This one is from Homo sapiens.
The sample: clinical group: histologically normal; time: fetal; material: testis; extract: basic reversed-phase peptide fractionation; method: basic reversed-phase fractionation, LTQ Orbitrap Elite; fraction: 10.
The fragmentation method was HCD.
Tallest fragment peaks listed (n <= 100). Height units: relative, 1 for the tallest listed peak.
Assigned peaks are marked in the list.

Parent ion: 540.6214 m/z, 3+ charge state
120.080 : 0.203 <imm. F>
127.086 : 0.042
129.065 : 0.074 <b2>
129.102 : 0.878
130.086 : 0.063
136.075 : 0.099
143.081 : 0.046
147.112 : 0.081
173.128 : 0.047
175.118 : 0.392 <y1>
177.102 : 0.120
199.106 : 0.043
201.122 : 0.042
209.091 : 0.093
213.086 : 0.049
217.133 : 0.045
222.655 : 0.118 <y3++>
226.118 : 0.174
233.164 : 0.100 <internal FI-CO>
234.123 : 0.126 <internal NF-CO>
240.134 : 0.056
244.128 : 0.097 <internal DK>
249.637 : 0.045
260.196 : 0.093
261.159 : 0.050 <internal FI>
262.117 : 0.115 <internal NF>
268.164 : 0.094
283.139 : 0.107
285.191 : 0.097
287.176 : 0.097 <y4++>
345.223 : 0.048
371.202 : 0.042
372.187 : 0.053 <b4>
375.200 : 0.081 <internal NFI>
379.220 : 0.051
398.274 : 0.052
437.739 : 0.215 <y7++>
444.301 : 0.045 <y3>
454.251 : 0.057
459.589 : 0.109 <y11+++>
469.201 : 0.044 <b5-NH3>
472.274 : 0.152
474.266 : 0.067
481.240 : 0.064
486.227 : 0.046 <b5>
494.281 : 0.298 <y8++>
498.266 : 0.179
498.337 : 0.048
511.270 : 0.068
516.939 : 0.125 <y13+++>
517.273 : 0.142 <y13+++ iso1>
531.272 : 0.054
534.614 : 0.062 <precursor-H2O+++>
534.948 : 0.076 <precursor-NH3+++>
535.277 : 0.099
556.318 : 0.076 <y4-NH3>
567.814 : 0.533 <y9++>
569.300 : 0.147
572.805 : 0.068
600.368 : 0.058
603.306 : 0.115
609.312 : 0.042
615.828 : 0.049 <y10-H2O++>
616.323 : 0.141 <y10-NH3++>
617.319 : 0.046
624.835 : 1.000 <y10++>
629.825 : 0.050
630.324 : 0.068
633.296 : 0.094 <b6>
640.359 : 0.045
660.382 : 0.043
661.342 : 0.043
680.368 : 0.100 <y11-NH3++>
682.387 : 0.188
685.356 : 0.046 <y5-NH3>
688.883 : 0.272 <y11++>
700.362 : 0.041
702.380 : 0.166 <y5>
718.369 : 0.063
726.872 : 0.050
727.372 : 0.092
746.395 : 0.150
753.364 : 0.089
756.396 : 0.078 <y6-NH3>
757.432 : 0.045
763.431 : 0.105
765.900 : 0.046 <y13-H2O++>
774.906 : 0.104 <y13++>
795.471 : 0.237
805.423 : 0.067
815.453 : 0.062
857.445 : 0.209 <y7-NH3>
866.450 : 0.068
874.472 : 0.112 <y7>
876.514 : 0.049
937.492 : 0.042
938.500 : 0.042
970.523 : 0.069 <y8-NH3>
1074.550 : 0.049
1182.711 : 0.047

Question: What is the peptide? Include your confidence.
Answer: AGDKNFITAEELRR
Confidence: 0.99